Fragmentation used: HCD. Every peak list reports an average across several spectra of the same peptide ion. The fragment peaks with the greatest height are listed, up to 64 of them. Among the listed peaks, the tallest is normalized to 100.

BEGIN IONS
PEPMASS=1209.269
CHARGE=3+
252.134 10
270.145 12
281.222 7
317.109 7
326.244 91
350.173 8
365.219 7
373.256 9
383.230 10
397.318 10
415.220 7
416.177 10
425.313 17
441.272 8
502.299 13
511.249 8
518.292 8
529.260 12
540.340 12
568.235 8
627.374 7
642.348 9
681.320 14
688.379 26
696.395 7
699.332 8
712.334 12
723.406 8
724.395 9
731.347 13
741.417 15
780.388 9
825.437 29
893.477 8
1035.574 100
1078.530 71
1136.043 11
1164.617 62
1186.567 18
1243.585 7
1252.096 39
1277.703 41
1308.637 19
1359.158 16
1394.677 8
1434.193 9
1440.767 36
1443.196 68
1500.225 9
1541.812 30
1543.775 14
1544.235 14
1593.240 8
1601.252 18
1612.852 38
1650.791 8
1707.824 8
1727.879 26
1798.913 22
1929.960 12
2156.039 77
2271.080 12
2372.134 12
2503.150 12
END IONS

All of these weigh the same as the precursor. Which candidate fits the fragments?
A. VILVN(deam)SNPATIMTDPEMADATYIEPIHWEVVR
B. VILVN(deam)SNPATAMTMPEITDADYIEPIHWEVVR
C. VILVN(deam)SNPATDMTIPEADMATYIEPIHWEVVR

A, which is VILVN(deam)SNPATIMTDPEMADATYIEPIHWEVVR. Matches (b and y ions) = 34 for A, 23 for B and 27 for C.

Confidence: 95%
Fragment annotation:
1035.574 → y8
326.244 → b3
2156.039 → y18
1078.530 → y18++
1443.196 → y25++
1164.617 → y9
1277.703 → y10
1252.096 → y21++
1612.852 → y13
1440.767 → y11
1541.812 → y12
825.437 → y6
1727.879 → y14
688.379 → y5
1798.913 → y15
1308.637 → y22++
1186.567 → y20++
1601.252 → y28++
425.313 → b4
1359.158 → y23++
741.417 → b7
502.299 → y4
2503.150 → y21
2372.134 → y20
270.145 → int. PAT
2271.080 → y19
540.340 → b5
1929.960 → y16
1136.043 → y19++
416.177 → int. VN(deam)SN
252.134 → int. PAT-H2O
383.230 → int. PATI
397.318 → a4
1500.225 → y26++
1434.193 → y25-H2O++
373.256 → y3
724.395 → b7-NH3
723.406 → b7-H2O
518.292 → y8++
1650.791 → y29++
441.272 → int. ILVN(deam)
1394.677 → y24++
415.220 → int. LVN(deam)S
317.109 → int. N(deam)SN
627.374 → b6
1243.585 → y21-NH3++